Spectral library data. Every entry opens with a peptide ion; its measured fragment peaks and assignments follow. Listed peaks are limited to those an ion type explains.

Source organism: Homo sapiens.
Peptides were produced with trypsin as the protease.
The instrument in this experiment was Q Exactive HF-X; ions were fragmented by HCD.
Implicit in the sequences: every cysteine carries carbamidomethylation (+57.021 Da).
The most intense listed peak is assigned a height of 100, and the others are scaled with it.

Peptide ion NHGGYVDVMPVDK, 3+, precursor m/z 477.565
104.053	28	imm. M
110.071	4	imm. H
129.103	5	y1-H2O+
130.087	6	y1-NH3+
136.076	11	imm. Y
147.113	11	y1+
169.134	14	PV-CO internal
187.109	18	VD-CO internal
197.130	8	PV internal
203.121	9	VM-CO internal
215.103	12	VD internal
229.635	12	y4++
231.115	4	VM internal
235.083	11	b2-NH3+
244.131	10	y2-H2O+
252.110	33	b2+
262.140	60	y2+
309.131	7	b3+
312.156	26	PVD internal
314.647	5	b6++
328.169	9	VMP internal
361.210	12	y3+
366.156	19	b4+
440.256	8	y4-H2O+
458.261	100	y4+
501.221	14	a5+
512.193	7	b5-NH3+
529.217	54	b5+
571.291	7	y5-H2O+
589.304	40	y5+
628.283	11	b6+
743.313	48	b7+
803.394	17	y7+
842.376	12	b8+
Estimated probability: 99%

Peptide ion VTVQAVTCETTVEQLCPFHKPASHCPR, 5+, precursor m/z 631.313
101.071	15	imm. Q
102.056	26	imm. E
110.072	14	imm. H
133.043	40	imm. C(cam)
173.129	87	a2+
183.113	23	b2-H2O+
185.092	14	TT-H2O internal
201.124	75	b2+
203.103	15	TT internal
228.135	24	VQ internal
229.118	13	VE internal
240.098	15	EQ-H2O internal
258.109	12	EQ internal
262.086	31	TC internal
266.162	12	HK internal
282.181	22	b3-H2O+
290.082	15	CE internal
299.171	20	VQA internal
357.177	9	VEQ internal
391.128	21	TCE internal
400.219	15	TVQA internal
412.693	19	y7++
445.225	12	y11+++
476.745	14	y8++
481.276	18	b5-H2O+
498.569	13	y12+++
499.293	28	b5+
510.281	15	PFHK internal
536.264	12	y13+++
545.271	14	y9++
545.771	16	y9++ isotope
598.361	19	b6+
618.807	10	y10++
621.964	16	y15+++
654.985	14	y16+++
655.319	23	y16+++ isotope
656.293	9	y5+
667.334	100	y11++
747.349	54	y12++
803.893	56	y13++
824.386	80	y7+
858.911	10	y14-H2O++
859.417	28	y14-NH3++
867.917	21	y14++
923.434	15	y15-H2O++
932.442	52	y15++
952.475	16	y8+
981.977	19	y16++
Estimated probability: 99%

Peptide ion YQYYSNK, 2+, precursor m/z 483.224
129.103	9	y1-H2O+
130.087	3	y1-NH3+
136.076	100	imm. Y
147.113	6	y1+
244.130	2	y2-NH3+
261.156	3	y2+
264.135	2	a2+
275.103	7	b2-NH3+
292.130	13	b2+
299.139	6	YY-CO internal
327.135	4	YY internal
331.163	3	y3-NH3+
348.188	5	y3+
393.180	3	y6-NH3++
414.167	1	YYS internal
438.169	2	b3-NH3+
455.195	2	b3+
511.255	3	y4+
657.286	2	y5-NH3+
674.315	7	y5+
785.353	4	y6-NH3+
802.373	1	y6+
Estimated probability: 99%

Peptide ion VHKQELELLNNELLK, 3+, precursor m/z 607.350
102.056	23	imm. E
110.072	23	imm. H
129.103	32	y1-H2O+
130.087	26	y1-NH3+
147.114	50	y1+
199.181	19	LL-CO internal
215.140	27	EL-CO internal
227.174	14	LL internal
229.094	12	NN internal
237.134	60	b2+
243.135	20	EL internal
260.197	25	y2+
311.669	13	b5++
357.178	16	NEL internal
368.212	31	b6++
373.283	19	y3+
432.733	29	b7++
471.220	28	LNNE internal
475.276	30	b4-H2O+
489.275	41	b8++
493.285	18	b4+
616.367	21	y5+
622.326	16	b5+
730.411	100	y6+
735.417	15	b6+
792.452	16	y13++
843.495	83	y7+
864.458	34	b7+
956.577	46	y8+
977.542	27	b8+
Estimated probability: 99%

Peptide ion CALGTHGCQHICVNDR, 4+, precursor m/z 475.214
101.072	24	imm. Q
110.072	100	imm. H
133.044	36	a1+
175.120	73	y1+
204.081	68	a2+
232.076	29	b2+
465.874	46	y11+++
503.262	20	y4+
518.566	41	y13+++
556.259	42	y14+++
629.778	48	y10++
663.289	78	y5+
698.310	29	y11++
776.374	28	y6+
777.349	24	y13++
Estimated probability: 99%